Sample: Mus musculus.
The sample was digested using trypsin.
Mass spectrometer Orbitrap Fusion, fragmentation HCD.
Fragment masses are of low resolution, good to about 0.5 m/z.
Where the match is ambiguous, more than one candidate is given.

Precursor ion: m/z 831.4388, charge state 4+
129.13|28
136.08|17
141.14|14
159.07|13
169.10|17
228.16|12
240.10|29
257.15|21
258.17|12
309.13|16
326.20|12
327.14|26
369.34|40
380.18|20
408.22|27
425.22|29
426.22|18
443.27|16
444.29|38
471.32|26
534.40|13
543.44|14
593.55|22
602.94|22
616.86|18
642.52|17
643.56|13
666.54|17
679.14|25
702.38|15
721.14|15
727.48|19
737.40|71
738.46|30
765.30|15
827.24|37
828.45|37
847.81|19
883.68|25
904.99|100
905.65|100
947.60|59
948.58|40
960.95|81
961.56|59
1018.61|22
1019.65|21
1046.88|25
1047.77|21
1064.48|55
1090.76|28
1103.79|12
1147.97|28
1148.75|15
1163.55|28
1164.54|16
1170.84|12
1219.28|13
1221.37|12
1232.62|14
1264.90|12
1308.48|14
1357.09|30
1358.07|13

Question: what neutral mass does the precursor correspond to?
Neutral mass = 4 × (m/z − 1.00728) = 3321.726 Da.

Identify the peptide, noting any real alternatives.
QQSVPAPSSFDSPVQHLLEEKAPLPPVPAEK - secure

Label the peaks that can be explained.
129.13: y1-H2O or b2(2+); 240.10: b2-NH3; 257.15: b2; 326.20: b3-H2O; 327.14: b3-NH3; 369.34: y7(2+); 425.22: b4-H2O; 443.27: b4; 444.29: y4; 543.44: y5; 727.48: y20(3+); 737.40: y7; 738.46: y7 iso1; 827.24: precursor-H2O(4+); 904.99: y25(3+); 947.60: y9; 960.95: y27(3+) or b27(3+); 1018.61: y10; 1046.88: y19(2+); 1147.97: y21(2+); 1221.37: y22(2+); 1264.90: y23(2+); 1308.48: y24(2+); 1357.09: y25(2+)

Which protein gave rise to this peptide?
Ankyrin repeat domain-containing protein 11 (Ankrd11, E9Q4F7), residues 1797 to 1827.

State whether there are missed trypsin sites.
No cut occurred after K21, so the count is 1.

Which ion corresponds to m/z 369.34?
m/z 369.34 = y7(2+); the last 7 residues (PPVPAEK), charge 2+.

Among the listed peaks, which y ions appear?
y4, y5, y7, y9, y10, y19, y20, y21, y22, y23, y24 and y25.